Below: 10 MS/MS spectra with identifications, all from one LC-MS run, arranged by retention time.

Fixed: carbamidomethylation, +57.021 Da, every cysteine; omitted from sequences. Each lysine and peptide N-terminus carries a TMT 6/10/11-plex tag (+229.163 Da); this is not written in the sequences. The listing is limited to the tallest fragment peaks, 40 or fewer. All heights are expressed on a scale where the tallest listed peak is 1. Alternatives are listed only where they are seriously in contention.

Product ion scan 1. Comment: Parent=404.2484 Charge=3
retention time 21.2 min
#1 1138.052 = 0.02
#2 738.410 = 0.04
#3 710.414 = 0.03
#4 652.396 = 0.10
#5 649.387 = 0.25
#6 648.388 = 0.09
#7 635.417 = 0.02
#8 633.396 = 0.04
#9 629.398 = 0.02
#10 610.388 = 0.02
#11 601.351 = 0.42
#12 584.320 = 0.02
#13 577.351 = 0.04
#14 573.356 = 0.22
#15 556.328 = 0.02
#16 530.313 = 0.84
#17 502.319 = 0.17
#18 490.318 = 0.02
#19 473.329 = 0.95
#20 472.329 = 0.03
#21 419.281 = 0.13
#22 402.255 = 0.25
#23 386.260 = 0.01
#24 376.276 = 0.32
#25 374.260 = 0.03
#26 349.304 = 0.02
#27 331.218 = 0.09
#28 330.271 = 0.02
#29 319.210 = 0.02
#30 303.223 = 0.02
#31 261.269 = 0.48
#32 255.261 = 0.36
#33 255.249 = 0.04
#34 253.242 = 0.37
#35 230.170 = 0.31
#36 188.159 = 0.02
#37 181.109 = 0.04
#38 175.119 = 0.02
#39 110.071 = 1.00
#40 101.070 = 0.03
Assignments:
* 101.070 = imm. Q
* 110.071 = imm. H
* 230.170 = intact tag
* 303.223 = a1
* 331.218 = b1
* 374.260 = a2
* 376.276 = y1
* 402.255 = b2
* 473.329 = y2
* 502.319 = a3
* 530.313 = b3
* 573.356 = a4
* 584.320 = b4-NH3
* 601.351 = b4
* 610.388 = y3
* 710.414 = a5
* 738.410 = b5
Sequences that fit: {"TAQAHPK": "99%"}
PTMs: only the fixed ones
Formula: C48[13C]8H93N13[15N]2O14
Precursor mass error: -0.1 ppm
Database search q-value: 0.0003
Organism: Mytilus galloprovincialis

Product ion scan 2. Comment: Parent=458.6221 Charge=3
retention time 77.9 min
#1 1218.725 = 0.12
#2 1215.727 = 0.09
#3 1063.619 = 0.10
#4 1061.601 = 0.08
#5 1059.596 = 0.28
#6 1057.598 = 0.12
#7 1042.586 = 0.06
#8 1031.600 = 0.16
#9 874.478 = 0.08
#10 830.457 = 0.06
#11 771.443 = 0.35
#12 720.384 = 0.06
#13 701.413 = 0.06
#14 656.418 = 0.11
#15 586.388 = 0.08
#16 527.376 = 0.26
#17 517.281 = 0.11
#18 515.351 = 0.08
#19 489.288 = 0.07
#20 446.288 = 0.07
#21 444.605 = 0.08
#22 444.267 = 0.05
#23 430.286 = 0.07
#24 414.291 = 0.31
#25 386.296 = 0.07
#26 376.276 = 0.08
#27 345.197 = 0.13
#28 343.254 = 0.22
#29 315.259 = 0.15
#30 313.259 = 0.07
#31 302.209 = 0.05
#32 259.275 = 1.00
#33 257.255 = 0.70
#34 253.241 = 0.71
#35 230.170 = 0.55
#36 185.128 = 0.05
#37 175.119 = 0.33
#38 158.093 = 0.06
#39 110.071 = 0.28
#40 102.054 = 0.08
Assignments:
* 102.054 = imm. E
* 158.093 = y1-NH3
* 175.119 = y1
* 230.170 = intact tag
* 302.209 = y3++
* 315.259 = a1
* 343.254 = b1
* 386.296 = a2
* 414.291 = b2
* 515.351 = y2-NH3
* 527.376 = b3
* 586.388 = y3-NH3
* 656.418 = b4
* 701.413 = y4-NH3
* 771.443 = b5
* 830.457 = y5-NH3
* 1031.600 = y7
Sequences that fit: {"IALEDAKR": "99%"}
PTMs: only the fixed ones
Formula: C55[13C]8H110N14[15N]2O17
Precursor mass error: +0.1 ppm
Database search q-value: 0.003
Organism: Mytilus galloprovincialis

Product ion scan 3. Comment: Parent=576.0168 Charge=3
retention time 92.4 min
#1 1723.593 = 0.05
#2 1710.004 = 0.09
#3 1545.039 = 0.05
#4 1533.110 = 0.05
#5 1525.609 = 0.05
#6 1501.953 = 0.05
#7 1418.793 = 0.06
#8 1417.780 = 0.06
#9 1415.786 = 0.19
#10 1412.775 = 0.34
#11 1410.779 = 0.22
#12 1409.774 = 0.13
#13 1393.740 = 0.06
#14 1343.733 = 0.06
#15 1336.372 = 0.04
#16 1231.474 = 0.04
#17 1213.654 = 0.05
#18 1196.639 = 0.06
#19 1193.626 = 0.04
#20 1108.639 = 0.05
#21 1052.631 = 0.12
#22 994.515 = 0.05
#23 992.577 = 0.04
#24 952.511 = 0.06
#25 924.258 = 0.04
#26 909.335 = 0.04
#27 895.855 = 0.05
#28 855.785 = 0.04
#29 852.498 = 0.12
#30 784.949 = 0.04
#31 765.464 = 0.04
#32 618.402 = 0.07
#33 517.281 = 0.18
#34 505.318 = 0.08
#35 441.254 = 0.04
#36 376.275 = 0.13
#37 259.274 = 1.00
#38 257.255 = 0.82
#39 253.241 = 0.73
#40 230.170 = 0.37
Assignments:
* 230.170 = intact tag
* 376.275 = y1
* 505.318 = y2
* 517.281 = b3
* 618.402 = y3
* 765.464 = y4
* 852.498 = y5
* 1108.639 = b6
Sequences that fit: {"ATDKSFIEK": "90%"}
PTMs: only the fixed ones
Formula: C70[13C]12H135N14[15N]3O22
Precursor mass error: +0.3 ppm
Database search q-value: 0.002
Organism: Mytilus galloprovincialis

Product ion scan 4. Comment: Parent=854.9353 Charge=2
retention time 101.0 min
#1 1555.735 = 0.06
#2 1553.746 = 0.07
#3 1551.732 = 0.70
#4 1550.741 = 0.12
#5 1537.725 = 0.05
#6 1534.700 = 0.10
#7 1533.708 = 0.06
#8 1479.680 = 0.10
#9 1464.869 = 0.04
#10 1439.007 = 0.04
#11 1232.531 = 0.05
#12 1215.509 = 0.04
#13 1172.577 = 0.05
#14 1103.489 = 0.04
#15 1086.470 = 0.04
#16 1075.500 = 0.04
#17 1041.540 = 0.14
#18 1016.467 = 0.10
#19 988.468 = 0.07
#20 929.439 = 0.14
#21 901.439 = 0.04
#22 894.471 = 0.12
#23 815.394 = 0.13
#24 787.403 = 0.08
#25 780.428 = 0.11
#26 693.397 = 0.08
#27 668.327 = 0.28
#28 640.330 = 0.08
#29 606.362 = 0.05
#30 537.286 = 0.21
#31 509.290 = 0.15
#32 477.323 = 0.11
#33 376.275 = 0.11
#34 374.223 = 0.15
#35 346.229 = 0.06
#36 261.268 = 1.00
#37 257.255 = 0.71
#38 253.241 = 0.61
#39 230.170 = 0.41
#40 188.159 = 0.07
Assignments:
* 230.170 = intact tag
* 346.229 = a2
* 374.223 = b2
* 376.275 = y1
* 477.323 = y2
* 509.290 = a3
* 537.286 = b3
* 606.362 = y3
* 640.330 = a4
* 668.327 = b4
* 693.397 = y4
* 780.428 = y5
* 787.403 = a5
* 815.394 = b5
* 894.471 = y6
* 901.439 = a6
* 929.439 = b6
* 988.468 = a7
* 1016.467 = b7
* 1041.540 = y7
* 1086.470 = b8-NH3
* 1172.577 = y8
* 1215.509 = b9-NH3
Sequences that fit: {"GSYMFNSSETK": "99%"}
PTMs: only the fixed ones
Formula: C69[13C]8H119N15[15N]2O24S
Precursor mass error: +1.0 ppm
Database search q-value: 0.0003
Organism: Mytilus galloprovincialis

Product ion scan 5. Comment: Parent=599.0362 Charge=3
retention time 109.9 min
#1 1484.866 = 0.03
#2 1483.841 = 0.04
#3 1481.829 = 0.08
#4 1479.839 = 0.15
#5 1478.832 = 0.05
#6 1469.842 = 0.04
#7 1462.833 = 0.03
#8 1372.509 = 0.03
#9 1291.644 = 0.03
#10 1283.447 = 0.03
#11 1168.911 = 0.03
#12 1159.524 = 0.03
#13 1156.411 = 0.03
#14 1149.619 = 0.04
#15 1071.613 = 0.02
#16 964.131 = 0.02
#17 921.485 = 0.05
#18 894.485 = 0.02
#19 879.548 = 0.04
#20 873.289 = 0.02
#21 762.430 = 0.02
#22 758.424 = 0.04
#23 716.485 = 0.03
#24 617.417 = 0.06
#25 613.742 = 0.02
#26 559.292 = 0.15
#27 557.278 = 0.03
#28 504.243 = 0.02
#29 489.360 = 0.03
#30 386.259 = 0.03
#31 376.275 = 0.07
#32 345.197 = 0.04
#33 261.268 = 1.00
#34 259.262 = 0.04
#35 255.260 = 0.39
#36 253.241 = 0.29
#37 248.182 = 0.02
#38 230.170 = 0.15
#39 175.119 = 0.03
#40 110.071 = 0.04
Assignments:
* 230.170 = intact tag
* 345.197 = b1
* 376.275 = y1
* 489.360 = y2
* 559.292 = b3
* 617.417 = y3
* 716.485 = y4
* 879.548 = y5
Sequences that fit: {"DVDKYVQIK": "90%"}
PTMs: only the fixed ones
Formula: C74[13C]12H142N15[15N]3O22
Precursor mass error: +0.4 ppm
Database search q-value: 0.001
Organism: Mytilus galloprovincialis

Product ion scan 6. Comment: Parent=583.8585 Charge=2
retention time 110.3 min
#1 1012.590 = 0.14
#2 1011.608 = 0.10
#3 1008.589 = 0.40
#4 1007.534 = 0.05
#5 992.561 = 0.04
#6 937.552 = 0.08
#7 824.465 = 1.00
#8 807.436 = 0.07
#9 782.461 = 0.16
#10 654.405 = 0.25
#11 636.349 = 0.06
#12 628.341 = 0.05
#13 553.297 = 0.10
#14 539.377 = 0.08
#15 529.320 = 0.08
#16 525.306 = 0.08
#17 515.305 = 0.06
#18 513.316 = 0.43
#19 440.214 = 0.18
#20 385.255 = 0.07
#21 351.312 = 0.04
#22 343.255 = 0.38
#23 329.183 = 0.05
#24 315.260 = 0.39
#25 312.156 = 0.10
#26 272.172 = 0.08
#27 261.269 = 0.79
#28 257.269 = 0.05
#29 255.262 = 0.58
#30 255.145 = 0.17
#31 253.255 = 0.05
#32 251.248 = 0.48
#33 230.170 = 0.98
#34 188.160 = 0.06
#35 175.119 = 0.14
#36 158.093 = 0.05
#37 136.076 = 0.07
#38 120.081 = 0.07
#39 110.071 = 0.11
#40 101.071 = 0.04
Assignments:
* 101.071 = imm. Q
* 158.093 = y1-NH3
* 175.119 = y1
* 230.170 = intact tag
* 255.145 = y2-NH3
* 272.172 = y2
* 312.156 = internal-PVD
* 315.260 = a1
* 343.255 = b1
* 385.255 = y3
* 440.214 = internal-PVDQ
* 513.316 = y4
* 539.377 = b3
* 553.297 = internal-PVDQL
* 628.341 = y5
* 654.405 = b4
* 782.461 = b5
* 807.436 = y7-NH3
* 824.465 = y7
Sequences that fit: {"IPVDQLPR": "99%"}
PTMs: only the fixed ones
Formula: C50[13C]4H92N13[15N]O14
Precursor mass error: +0.2 ppm
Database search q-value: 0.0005

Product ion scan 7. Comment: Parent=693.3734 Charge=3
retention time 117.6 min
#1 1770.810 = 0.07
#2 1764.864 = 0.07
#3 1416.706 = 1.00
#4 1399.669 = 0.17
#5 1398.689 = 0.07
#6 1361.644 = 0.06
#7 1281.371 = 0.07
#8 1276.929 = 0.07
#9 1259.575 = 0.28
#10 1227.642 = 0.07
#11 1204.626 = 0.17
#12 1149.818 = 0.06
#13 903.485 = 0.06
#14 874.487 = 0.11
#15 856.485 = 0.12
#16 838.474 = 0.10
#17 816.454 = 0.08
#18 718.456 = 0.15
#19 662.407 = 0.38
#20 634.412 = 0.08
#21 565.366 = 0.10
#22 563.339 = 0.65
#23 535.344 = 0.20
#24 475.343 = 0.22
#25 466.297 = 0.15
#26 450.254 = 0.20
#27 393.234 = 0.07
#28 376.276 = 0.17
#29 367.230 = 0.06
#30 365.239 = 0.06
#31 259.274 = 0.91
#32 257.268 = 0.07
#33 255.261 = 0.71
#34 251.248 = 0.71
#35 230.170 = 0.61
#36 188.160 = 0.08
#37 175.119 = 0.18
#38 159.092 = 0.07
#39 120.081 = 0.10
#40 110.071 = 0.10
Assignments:
* 159.092 = imm. W
* 175.119 = y1
* 230.170 = intact tag
* 365.239 = a1
* 393.234 = b1
* 450.254 = b2
* 535.344 = a3
* 563.339 = b3
* 634.412 = a4
* 662.407 = b4
* 718.456 = y3
* 816.454 = y4-NH3
* 874.487 = b6
* 1204.626 = y7
* 1398.689 = y9-H2O
* 1399.669 = y9-NH3
* 1416.706 = y9
Sequences that fit: {"YGLVPDNEQDKWR": "99%"}
PTMs: only the fixed ones
Formula: C88[13C]8H146N22[15N]2O27
Precursor mass error: -0.7 ppm
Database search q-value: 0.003
Organism: Mytilus galloprovincialis

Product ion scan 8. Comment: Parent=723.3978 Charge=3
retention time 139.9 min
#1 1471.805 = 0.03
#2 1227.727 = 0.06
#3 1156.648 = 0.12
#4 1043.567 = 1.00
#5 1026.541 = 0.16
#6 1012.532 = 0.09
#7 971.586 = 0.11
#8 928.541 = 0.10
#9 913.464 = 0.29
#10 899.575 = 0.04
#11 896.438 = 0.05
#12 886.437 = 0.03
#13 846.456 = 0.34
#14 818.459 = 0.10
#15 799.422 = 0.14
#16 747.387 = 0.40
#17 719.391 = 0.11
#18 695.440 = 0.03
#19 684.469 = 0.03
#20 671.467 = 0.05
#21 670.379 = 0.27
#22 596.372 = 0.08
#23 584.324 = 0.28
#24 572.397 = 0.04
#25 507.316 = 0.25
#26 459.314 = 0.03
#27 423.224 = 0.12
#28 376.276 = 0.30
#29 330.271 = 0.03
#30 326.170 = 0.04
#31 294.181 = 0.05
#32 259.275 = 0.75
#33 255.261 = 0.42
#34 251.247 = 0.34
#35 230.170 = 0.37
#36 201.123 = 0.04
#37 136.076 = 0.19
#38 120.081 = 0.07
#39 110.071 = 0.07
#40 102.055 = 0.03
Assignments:
* 102.055 = imm. E
* 136.076 = imm. Y
* 201.123 = internal-VT
* 230.170 = intact tag
* 376.276 = y1
* 507.316 = y2
* 596.372 = b3-NH3
* 670.379 = y3
* 695.440 = b4-NH3
* 799.422 = y4
* 896.438 = y5-NH3
* 913.464 = y5
* 928.541 = b6
* 1012.532 = y6
* 1026.541 = b7-NH3
* 1043.567 = b7
* 1156.648 = b8
Sequences that fit: {"RLNVTDDIVNEYMK": "99%"}
PTMs: only the fixed ones
Formula: C89[13C]8H160N22[15N]2O29S
Precursor mass error: +0.1 ppm
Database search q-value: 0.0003
Organism: Mytilus galloprovincialis

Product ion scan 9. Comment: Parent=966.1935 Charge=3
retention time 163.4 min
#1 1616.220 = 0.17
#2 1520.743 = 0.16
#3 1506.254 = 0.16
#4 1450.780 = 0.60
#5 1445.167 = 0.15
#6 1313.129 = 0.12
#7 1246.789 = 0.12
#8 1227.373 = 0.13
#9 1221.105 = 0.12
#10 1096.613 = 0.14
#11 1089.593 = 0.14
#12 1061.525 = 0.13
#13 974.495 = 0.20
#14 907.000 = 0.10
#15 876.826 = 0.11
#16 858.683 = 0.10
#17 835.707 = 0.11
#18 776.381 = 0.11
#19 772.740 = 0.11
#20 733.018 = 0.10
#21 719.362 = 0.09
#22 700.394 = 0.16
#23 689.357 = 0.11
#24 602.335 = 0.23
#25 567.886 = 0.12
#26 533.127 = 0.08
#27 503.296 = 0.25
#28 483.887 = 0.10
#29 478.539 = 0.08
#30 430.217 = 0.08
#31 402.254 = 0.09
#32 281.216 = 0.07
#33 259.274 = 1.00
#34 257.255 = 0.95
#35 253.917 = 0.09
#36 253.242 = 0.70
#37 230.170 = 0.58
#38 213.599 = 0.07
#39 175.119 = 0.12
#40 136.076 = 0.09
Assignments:
* 175.119 = y1
* 230.170 = intact tag
* 402.254 = b2
* 503.296 = y4
* 602.335 = b4
* 689.357 = y6
* 776.381 = y7
* 974.495 = b8
* 1089.593 = y10
* 1450.780 = y13
Sequences that fit: {"ATEAVTGDKDFTLLSISADNTIR": "90%"}
PTMs: only the fixed ones
Formula: C120[13C]8H212N30[15N]2O43
Precursor mass error: -0.3 ppm
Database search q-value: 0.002
Organism: Mytilus galloprovincialis

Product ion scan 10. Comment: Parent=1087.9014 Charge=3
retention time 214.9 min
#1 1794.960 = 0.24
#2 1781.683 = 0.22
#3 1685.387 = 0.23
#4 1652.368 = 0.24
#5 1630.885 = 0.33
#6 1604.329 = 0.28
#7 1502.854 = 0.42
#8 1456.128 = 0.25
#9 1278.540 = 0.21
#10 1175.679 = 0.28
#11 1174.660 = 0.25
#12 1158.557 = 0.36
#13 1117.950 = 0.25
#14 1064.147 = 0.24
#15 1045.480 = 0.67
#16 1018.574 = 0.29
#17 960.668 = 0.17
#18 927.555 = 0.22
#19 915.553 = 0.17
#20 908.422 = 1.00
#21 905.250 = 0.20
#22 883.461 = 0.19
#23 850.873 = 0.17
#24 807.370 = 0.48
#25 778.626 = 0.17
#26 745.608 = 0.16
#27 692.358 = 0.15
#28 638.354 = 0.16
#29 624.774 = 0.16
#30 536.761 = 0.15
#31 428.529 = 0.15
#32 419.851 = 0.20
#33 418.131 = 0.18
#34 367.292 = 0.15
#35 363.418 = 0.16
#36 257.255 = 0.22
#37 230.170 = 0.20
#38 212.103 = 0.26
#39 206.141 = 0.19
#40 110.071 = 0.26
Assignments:
* 110.071 = imm. H
* 230.170 = intact tag
* 807.370 = b5
* 908.422 = b6
* 1018.574 = y9
* 1045.480 = b7
* 1158.557 = b8
* 1174.660 = y11
* 1630.885 = y15
Sequences that fit: {"MTDTETHIPNVYEEVVGVVNITTLTTR": "90%"}
PTMs: only the fixed ones
Formula: C139[13C]4H234N35[15N]O48S
Precursor mass error: +0.7 ppm
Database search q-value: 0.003
Organism: Mytilus galloprovincialis

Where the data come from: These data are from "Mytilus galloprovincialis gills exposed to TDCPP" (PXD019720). This one is from Mytilus galloprovincialis. Protein digestion was performed with trypsin. Acquisition was done on LTQ Orbitrap Elite.